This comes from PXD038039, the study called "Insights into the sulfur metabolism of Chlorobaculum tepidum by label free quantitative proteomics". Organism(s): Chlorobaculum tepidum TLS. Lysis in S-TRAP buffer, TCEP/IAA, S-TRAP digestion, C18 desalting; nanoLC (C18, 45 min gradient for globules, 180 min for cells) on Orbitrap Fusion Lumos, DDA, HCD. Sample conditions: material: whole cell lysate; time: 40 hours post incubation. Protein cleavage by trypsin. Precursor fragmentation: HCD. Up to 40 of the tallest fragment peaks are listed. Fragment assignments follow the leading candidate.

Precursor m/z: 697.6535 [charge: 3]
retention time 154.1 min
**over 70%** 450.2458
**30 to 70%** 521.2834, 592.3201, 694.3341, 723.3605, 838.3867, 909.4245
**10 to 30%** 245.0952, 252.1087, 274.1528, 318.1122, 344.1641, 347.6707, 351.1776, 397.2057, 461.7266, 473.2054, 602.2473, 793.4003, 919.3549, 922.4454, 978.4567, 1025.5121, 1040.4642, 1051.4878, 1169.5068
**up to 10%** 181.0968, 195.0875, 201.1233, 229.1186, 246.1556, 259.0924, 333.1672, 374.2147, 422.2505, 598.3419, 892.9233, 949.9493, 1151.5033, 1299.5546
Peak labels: 450.2458 = b4+; 838.3867 = y7+; 909.4245 = y8+; 723.3605 = y6+; 694.3341 = b6+; 592.3201 = y5+; 521.2834 = y4+; 351.1776 = b3+; 1051.4878 = b9+; 245.0952 = int(PM[+15.9949]); 274.1528 = b5++; 1169.5068 = y10+; 347.6707 = b6++; 252.1087 = b2+; 1040.4642 = y9+; 793.4003 = b7+; 461.7266 = b8++; 473.2054 = int(PM[+15.9949]VE); 397.2057 = b7++; 602.2473 = int(PM[+15.9949]VEE); 922.4454 = b8+; 318.1122 = int(MAD); 344.1641 = int(VPM[+15.9949]); 246.1556 = y2+; 374.2147 = y3+; 229.1186 = int(VE); 201.1233 = int(VE-CO); 422.2505 = a4+; 259.0924 = int(EE); 333.1672 = b3-H2O+; 1151.5033 = y10-H2O+
Candidate: HNVVPM[+15.9949]VEEMADMAFQAR
Probability: 99%
Other contenders: n/a
Mods: oxidation on M6; Chemical formula: C88H139N25O28S3; Bonds covered: 15 of 17; Source protein: Deoxyhypusine synthase-like protein (CT0011, Q8KGF7); Organism: Chlorobaculum tepidum; Stretches of unproven order: H1-N2, A17-R18